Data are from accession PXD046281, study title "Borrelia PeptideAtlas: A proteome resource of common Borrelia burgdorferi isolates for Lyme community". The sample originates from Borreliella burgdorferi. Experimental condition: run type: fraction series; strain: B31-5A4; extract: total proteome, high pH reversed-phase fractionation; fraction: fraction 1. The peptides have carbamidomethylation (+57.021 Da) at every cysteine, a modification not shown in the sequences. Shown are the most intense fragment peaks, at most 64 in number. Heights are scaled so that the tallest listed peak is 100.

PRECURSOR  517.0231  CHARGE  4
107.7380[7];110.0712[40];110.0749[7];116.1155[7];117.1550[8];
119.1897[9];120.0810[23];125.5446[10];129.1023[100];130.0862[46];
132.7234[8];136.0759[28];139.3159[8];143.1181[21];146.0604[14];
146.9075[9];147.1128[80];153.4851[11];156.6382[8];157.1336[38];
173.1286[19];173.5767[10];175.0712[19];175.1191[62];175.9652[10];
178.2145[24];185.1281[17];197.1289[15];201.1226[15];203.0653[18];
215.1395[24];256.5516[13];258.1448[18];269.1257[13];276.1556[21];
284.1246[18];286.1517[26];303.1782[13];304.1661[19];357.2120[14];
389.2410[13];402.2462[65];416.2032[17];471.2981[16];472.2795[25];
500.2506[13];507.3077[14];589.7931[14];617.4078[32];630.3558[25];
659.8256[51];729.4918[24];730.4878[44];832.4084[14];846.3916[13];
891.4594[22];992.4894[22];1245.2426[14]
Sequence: unknown